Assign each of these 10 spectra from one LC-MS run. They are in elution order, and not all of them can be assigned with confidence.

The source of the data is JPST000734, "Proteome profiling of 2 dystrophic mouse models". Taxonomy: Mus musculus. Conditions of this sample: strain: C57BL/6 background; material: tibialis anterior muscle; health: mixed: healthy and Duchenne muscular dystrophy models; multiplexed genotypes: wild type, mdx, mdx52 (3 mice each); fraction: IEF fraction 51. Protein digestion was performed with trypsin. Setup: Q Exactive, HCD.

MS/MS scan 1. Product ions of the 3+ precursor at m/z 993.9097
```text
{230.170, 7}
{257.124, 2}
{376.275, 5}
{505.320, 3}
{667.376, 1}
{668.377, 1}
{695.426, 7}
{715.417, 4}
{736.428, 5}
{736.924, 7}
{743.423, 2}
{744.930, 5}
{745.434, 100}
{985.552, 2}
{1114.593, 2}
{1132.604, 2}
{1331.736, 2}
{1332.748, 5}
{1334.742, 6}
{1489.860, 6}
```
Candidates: not identified
Precursor neutral mass: 2978.707 Da

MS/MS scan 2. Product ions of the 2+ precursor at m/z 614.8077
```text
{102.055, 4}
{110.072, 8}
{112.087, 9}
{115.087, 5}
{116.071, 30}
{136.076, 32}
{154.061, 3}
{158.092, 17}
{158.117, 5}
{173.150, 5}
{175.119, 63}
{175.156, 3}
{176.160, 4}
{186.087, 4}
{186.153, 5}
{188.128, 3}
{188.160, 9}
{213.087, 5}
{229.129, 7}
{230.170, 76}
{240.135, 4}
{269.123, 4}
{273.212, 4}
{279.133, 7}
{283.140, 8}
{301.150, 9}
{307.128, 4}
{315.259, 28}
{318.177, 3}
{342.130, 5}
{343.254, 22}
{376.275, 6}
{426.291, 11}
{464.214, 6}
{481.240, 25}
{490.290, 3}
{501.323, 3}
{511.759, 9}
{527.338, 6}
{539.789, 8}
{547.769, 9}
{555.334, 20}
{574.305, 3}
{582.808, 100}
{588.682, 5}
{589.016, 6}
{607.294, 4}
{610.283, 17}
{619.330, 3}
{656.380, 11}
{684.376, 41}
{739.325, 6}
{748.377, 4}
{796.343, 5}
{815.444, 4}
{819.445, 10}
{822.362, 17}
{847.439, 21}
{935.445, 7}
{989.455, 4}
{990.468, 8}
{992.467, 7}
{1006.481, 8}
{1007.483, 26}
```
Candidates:
  [TMT6plex]-LM[Oxidation]EEYE[Methyl]R: strong
Error: +0.0 ppm
Protein match: Alpha-actinin-2 (Actn2, Q9JI91)
Precursor neutral mass: 1227.601 Da
Fragment assignments: 175.119 [y1 +R], 318.177 [y2 +E[Methyl]], 481.240 [y3 +Y], 610.283 [y4 +E], 739.325 [y5 +E], 343.254 [b1 +[TMT6plex]-L], 490.290 [b2 +M[Oxidation]], 619.330 [b3 +E], 748.377 [b4 +E], 158.092 [y1-17], 301.150 [y2-17], 464.214 [y3-17], 822.362 [y6-64], 426.291 [b2-64], 555.334 [b3-64], 684.376 [b4-64], 847.439 [b5-64], 315.259 [a1], 582.808 [precursor-64^2], 102.055 [E immonium], 112.087 [R-17 immonium], 136.076 [Y immonium], 230.170 [intact tag]

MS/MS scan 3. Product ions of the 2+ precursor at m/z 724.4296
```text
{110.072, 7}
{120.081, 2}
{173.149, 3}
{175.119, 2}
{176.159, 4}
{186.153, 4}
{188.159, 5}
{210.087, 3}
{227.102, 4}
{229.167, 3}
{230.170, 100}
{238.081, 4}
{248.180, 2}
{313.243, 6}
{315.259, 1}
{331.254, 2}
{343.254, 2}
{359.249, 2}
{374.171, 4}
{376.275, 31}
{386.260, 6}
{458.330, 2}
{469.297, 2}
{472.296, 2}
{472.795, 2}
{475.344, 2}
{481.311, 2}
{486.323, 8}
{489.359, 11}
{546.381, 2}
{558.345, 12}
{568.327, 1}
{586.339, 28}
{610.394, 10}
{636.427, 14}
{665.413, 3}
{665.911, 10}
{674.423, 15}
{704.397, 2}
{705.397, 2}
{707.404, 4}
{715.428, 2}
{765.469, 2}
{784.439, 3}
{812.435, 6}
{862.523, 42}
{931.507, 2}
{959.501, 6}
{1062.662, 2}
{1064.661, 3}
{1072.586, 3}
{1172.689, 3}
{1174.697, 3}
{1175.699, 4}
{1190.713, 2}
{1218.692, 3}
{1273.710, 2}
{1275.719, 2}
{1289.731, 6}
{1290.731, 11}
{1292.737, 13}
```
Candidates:
  [TMT6plex]-QK[Succinyl]PEFLK[TMT6plex]: strong
Error: -2.9 ppm
Precursor neutral mass: 1446.845 Da
Fragment assignments: 376.275 [y1 +K[TMT6plex]], 489.359 [y2 +L], 636.427 [y3 +F], 765.469 [y4 +E], 862.523 [y5 +P], 586.339 [b2 +[TMT6plex]-QK[Succinyl]], 812.435 [b4 +PE], 959.501 [b5 +F], 1072.586 [b6 +L], 359.249 [y1-17], 568.327 [b2-18], 558.345 [a2], 784.439 [a4], 931.507 [a5], 715.428 [precursor-18^2], 374.171 [int. PEF], 120.081 [F immonium], 230.170 [intact tag]

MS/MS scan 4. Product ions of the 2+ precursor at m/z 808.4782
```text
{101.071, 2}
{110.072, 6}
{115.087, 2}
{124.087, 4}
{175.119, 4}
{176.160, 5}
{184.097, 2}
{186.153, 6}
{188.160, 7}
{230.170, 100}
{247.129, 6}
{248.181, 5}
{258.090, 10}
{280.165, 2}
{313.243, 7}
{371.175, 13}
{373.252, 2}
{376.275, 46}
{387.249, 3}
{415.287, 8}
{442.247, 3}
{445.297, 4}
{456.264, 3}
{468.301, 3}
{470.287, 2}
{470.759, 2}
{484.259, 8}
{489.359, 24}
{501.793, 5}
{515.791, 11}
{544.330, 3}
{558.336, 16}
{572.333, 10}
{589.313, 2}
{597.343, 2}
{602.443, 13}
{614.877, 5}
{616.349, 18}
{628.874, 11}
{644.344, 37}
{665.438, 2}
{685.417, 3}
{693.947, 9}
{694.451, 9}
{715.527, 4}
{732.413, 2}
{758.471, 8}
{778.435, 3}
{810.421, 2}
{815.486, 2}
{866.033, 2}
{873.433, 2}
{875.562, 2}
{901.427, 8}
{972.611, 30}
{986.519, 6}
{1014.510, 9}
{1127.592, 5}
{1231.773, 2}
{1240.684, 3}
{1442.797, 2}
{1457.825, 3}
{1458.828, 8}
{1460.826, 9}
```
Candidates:
  [TMT6plex]-EGK[Succinyl]PC[Carbamidomethyl]IIIK[TMT6plex]: strong
Error: -0.1 ppm
Protein match: Sodium/potassium-transporting ATPase subunit beta-1 (Atp1b1, P14094)
Precursor neutral mass: 1614.942 Da
Fragment assignments: 376.275 [y1 +K[TMT6plex]], 489.359 [y2 +I], 602.443 [y3 +I], 715.527 [y4 +I], 875.562 [y5 +C[Carbamidomethyl]], 972.611 [y6 +P], 644.344 [b3 +[TMT6plex]-EGK[Succinyl]], 901.427 [b5 +PC[Carbamidomethyl]], 1014.510 [b6 +I], 1127.592 [b7 +I], 1240.684 [b8 +I], 616.349 [a3], 873.433 [a5], 986.519 [a6], 371.175 [int. PC[Carbamidomethyl]I], 484.259 [int. PC[Carbamidomethyl]II], 597.343 [int. PC[Carbamidomethyl]III], 230.170 [intact tag]

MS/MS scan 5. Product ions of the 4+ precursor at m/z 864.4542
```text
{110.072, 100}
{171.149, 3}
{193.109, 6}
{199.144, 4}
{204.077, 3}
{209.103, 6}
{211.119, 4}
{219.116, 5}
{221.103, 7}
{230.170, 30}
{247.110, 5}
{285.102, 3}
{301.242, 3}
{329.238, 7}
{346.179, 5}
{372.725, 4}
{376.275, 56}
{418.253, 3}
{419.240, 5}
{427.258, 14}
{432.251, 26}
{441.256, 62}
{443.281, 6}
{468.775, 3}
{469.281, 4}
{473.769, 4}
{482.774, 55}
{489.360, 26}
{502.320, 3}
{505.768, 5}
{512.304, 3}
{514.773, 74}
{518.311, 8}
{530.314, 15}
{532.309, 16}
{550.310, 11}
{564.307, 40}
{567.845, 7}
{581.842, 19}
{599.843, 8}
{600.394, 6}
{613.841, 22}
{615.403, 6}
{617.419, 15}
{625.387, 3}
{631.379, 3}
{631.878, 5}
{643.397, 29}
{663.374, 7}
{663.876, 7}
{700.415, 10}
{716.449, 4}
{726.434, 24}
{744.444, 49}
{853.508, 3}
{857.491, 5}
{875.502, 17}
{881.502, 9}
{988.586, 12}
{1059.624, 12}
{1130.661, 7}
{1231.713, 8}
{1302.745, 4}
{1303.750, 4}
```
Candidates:
  [TMT6plex]-VNSLTHM[Oxidation]VVVVDESSGDHATAALEEQLK[TMT6plex] selected as M+1: very strong
Protein match: Dystrophin (Dmd, P11531)
Precursor neutral mass: 3453.788 Da (M+1 peak)
Fragment assignments: 376.275 [y1 +K[TMT6plex]], 489.360 [y2 +L], 617.419 [y3 +Q], 875.502 [y5 +EE], 988.586 [y6 +L], 1059.624 [y7 +A], 1130.661 [y8 +A], 1231.713 [y9 +T], 1302.745 [y10 +A], 329.238 [b1 +[TMT6plex]-V], 443.281 [b2 +N], 530.314 [b3 +S], 643.397 [b4 +L], 744.444 [b5 +T], 881.502 [b6 +H], 441.256 [b6^2], 514.773 [b7^2 +M[Oxidation]], 564.307 [b8^2 +V], 613.841 [b9^2 +V], 663.374 [b10^2 +V], 600.394 [y3-17], 857.491 [y5-18], 512.304 [b3-18], 625.387 [b4-18], 726.434 [b5-18], 432.251 [b6-18^2], 505.768 [b7-18^2], 301.242 [a1], 502.320 [a3], 615.403 [a4], 716.449 [a5], 853.508 [a6], 171.149 [int. VV-28], 199.144 [int. VV], 209.103 [int. HA], 219.116 [int. M[Oxidation]V-28], 247.110 [int. M[Oxidation]V], 285.102 [int. HM[Oxidation]], 346.179 [int. M[Oxidation]VV], 110.072 [H immonium], 230.170 [intact tag], 663.876 [b10^2 isotope], 1303.750 [y10 isotope]

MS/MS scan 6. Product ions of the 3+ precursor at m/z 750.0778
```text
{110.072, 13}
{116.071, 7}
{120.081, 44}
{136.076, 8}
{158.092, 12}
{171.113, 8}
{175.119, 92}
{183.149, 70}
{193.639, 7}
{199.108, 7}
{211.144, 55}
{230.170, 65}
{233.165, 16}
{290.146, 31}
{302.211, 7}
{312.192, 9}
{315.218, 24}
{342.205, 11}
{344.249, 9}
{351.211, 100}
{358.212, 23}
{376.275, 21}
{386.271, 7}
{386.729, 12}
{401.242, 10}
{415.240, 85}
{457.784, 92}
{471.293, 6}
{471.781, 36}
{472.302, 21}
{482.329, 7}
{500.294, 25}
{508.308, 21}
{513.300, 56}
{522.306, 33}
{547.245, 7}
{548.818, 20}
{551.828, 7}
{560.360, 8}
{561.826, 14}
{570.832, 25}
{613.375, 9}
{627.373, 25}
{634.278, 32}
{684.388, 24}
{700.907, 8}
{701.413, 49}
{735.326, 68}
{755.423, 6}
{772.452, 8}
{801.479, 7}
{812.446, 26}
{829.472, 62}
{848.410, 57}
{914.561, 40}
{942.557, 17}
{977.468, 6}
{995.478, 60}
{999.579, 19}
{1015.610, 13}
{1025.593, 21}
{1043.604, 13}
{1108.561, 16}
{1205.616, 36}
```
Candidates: unknown
Precursor neutral mass: 2247.212 Da

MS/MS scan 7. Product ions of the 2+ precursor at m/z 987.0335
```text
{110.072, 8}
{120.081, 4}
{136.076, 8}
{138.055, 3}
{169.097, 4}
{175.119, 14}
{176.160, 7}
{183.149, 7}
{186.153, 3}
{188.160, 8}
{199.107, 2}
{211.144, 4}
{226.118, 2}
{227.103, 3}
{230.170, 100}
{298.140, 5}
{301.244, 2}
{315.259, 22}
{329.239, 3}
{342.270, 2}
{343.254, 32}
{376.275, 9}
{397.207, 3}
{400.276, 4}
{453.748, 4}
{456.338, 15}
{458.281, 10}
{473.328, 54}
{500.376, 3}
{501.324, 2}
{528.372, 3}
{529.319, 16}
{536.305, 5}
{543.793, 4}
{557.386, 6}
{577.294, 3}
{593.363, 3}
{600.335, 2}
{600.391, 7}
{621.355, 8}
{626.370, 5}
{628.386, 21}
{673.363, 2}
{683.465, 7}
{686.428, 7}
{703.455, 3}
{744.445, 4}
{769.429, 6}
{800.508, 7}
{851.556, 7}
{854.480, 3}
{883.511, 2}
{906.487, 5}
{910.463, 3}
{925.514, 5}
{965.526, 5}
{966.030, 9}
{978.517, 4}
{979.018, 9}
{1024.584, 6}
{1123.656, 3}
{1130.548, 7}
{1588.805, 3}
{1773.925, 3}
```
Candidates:
  [TMT6plex]-ILTERGYSFVTTAER selected as M+1: strong
Precursor neutral mass: 1972.052 Da (M+1 peak)
Fragment assignments: 175.119 [y1 +R], 577.294 [y5], 910.463 [y8 +SFV], 1130.548 [y10 +GY], 343.254 [b1 +[TMT6plex]-I], 456.338 [b2 +L], 557.386 [b3 +T], 686.428 [b4 +E], 315.259 [a1], 120.081 [F immonium], 136.076 [Y immonium], 230.170 [intact tag]

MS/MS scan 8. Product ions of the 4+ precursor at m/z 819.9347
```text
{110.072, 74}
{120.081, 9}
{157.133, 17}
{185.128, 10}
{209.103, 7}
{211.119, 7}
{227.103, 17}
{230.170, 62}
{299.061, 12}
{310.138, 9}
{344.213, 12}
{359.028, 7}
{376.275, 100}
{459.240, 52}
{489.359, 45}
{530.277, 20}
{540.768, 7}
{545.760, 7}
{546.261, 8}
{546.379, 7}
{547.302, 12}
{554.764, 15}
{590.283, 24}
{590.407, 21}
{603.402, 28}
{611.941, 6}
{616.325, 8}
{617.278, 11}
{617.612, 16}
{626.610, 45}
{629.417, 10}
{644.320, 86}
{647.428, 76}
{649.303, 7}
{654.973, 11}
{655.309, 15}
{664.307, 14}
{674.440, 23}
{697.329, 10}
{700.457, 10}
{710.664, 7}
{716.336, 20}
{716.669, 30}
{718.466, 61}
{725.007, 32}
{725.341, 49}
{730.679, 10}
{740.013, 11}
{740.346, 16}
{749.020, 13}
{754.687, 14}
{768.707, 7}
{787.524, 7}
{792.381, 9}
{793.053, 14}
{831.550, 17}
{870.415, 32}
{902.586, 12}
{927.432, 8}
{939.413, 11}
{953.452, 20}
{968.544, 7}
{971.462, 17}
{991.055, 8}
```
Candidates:
  [TMT6plex]-NDANPETHAFVTSPEIVTALAIAGTLK[TMT6plex] plus a calcium ion in place of two protons (+37.947 Da), site not determined: strong
Protein match: Aconitate hydratase, mitochondrial (Aco2, Q99KI0)
Precursor neutral mass: 3275.710 Da
Fragment assignments: 376.275 [y1 +K[TMT6plex]], 489.359 [y2 +L], 590.407 [y3 +T], 647.428 [y4 +G], 718.466 [y5 +A], 831.550 [y6 +I], 902.586 [y7 +A], 700.457 [y12^2], 344.213 [b1 +[TMT6plex]-N], 459.240 [b2 +D], 530.277 [b3 +A], 644.320 [b4 +N], 870.415 [b6 +PE], 971.462 [b7 +T], 554.764 [b8^2 +H], 590.283 [b9^2 +A], 939.413 [b15^2], 629.417 [y4-18], 953.452 [b7-18], 545.760 [b8-18^2], 655.309 [b10-17^2], 616.325 [a4], 157.133 [int. AL-28], 185.128 [int. AL], 209.103 [int. HA], 227.103 [int. PE], 110.072 [H immonium], 120.081 [F immonium], 230.170 [intact tag], 546.261 [b8-18^2 isotope]

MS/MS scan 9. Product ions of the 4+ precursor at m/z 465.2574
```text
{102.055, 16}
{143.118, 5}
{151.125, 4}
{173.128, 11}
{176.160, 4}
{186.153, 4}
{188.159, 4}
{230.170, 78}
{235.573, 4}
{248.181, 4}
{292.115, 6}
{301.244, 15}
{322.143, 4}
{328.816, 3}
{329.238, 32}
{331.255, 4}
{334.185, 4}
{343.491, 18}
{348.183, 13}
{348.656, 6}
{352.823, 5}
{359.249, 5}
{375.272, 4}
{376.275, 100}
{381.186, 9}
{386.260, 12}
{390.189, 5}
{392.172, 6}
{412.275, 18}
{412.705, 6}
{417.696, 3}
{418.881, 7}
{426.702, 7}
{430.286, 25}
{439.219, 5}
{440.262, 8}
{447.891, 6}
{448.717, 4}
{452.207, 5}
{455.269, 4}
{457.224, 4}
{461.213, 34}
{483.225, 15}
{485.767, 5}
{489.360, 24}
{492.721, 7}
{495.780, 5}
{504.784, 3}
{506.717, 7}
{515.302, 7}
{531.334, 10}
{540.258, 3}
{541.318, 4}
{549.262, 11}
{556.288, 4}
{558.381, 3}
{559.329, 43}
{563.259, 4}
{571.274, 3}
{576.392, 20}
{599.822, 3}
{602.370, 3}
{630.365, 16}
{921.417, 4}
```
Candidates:
  [TMT6plex]-VTEAVEC[Carbamidomethyl]LLSLK[TMT6plex] plus a calcium ion in place of two protons (+37.947 Da), site not determined: strong
Protein match: Bifunctional glutamate/proline--tRNA ligase (Eprs1, Q8CGC7)
Precursor neutral mass: 1857.000 Da
Fragment assignments: 376.275 [y1 +K[TMT6plex]], 489.360 [y2 +L], 576.392 [y3 +S], 329.238 [b1 +[TMT6plex]-V], 430.286 [b2 +T], 559.329 [b3 +E], 630.365 [b4 +A], 359.249 [y1-17], 558.381 [y3-18], 556.288 [y7-18^2], 412.275 [b2-18], 541.318 [b3-18], 301.244 [a1], 531.334 [a3], 602.370 [a4], 102.055 [E immonium], 230.170 [intact tag]

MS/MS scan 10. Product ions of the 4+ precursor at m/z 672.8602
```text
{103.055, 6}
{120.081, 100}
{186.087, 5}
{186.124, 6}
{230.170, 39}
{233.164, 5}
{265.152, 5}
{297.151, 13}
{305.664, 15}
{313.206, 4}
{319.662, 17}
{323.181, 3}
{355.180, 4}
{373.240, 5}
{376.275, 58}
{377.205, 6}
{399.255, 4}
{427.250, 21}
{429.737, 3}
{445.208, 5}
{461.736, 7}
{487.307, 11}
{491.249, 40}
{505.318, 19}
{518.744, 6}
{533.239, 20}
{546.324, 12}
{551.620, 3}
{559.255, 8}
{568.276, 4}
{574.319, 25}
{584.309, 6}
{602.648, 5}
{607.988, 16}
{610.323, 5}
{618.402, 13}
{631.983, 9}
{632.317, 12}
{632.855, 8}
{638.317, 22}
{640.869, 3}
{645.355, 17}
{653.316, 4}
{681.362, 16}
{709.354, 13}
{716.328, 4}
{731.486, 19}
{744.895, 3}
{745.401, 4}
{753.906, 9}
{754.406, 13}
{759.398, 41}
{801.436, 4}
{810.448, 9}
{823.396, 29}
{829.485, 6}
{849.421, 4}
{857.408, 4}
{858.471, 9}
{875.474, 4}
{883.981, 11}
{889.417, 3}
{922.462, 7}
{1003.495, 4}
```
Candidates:
  [TMT6plex]-M[Oxidation]NFANVFIGANPLAVDLLEK[TMT6plex] + a calcium ion in place of two protons (+37.947 Da) (site open): strong
Protein match: Mitogen-activated protein kinase 14 (Mapk14, P47811)
Precursor neutral mass: 2687.412 Da
Fragment assignments: 376.275 [y1 +K[TMT6plex]], 505.318 [y2 +E], 618.402 [y3 +L], 731.486 [y4 +L], 632.855 [y9^2], 753.906 [y12^2 +GAN], 810.448 [y13^2 +I], 883.981 [y14^2 +F], 377.205 [b1 +[TMT6plex]-M[Oxidation]], 491.249 [b2 +N], 638.317 [b3 +F], 709.354 [b4 +A], 823.396 [b5 +N], 922.462 [b6 +V], 487.307 [y2-18], 681.362 [y10-17^2], 744.895 [y12-18^2], 801.436 [y13-18^2], 875.474 [y14-17^2], 427.250 [b2-64], 574.319 [b3-64], 645.355 [b4-64], 759.398 [b5-64], 858.471 [b6-64], 610.323 [a3], 186.087 [int. AN], 120.081 [F immonium], 230.170 [intact tag], 745.401 [y12-18^2 isotope], 754.406 [y12^2 isotope]